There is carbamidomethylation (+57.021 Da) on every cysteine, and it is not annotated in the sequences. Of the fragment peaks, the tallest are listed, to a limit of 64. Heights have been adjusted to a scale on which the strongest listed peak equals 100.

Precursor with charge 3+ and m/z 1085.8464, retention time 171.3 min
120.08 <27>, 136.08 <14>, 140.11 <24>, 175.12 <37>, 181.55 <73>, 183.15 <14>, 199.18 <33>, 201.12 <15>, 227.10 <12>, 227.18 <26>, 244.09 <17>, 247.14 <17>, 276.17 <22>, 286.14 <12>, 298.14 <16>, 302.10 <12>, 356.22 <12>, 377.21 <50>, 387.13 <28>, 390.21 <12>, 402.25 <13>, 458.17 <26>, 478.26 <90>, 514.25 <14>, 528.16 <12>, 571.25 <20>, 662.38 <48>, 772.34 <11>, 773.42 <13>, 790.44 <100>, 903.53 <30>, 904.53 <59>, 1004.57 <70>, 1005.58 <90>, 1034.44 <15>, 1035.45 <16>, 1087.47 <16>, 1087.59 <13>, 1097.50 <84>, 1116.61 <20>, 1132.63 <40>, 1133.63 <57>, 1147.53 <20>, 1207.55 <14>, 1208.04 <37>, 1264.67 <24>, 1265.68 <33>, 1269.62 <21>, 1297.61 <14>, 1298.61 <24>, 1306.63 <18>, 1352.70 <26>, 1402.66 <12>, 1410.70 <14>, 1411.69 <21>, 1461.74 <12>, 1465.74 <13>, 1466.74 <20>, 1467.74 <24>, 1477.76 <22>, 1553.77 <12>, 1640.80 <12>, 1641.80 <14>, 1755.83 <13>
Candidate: LLEDGEDFNLGDALDSSNSMQTIQK(+56.03)TTTR - uncertain
Identified fragments:
mz,ion
790.44,y6
478.26,y4
1004.57,y8
1133.63,y9 M+1
377.21,y3
662.38,y5
1132.63,y9
175.12,y1
199.18,a2
903.53,y7
120.08,imm F
227.18,b2
276.17,y2
244.09,internal GDA
356.22,b3
286.14,internal LGD
302.10,internal EDG
772.34,b7

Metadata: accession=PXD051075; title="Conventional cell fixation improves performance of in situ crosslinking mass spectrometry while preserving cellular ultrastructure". Organisms in this study: Escherichia coli and Homo sapiens. The sample: strain: A549; material: cells; treatment: 4% formaldehyde fixation; dose: 1 mM labeling reagent; time: 30 min labeling; medium: Ham's F-12K with 10% FBS. Enzymatic digestion was performed using trypsin. Acquisition details: instrument Orbitrap Eclipse, fragmentation HCD.